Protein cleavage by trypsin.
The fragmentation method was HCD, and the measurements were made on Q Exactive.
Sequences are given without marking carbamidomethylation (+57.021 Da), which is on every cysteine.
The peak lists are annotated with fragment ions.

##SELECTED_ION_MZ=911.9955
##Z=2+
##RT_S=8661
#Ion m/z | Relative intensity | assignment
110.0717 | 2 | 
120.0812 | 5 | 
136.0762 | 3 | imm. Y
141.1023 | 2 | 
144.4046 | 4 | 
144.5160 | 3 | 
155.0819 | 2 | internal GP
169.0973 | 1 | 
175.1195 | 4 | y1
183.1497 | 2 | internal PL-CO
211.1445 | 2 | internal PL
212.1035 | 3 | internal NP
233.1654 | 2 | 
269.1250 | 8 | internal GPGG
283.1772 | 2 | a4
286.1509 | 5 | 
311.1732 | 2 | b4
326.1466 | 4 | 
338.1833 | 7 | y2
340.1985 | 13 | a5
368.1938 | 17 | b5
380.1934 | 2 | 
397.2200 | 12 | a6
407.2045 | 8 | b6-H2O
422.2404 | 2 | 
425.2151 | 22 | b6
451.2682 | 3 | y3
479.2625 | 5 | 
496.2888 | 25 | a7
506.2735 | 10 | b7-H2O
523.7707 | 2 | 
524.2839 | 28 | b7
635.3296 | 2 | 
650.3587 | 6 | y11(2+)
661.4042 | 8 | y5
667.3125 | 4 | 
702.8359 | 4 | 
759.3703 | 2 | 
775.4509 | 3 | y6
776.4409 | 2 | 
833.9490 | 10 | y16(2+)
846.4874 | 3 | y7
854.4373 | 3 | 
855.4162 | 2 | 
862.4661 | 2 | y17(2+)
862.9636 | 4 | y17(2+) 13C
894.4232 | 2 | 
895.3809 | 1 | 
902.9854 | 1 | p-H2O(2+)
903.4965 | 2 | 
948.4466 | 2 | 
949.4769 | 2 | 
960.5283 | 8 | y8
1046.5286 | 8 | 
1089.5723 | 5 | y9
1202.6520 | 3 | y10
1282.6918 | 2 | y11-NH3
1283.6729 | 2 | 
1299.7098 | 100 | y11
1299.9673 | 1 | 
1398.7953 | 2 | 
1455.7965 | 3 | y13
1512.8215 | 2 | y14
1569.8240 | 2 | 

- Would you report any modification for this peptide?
  No.

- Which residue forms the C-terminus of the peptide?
  Residue: arginine (R).

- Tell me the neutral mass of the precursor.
  (m/z − 1.00728) × 2 = 1821.976 Da.

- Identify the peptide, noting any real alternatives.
  VGPGGGVPLENANPLIYR
Certainty: confident, 99%

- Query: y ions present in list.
  y1, y2, y3, y5, y6, y7, y8, y9, y10, y11, y13, y14, y16 and y17.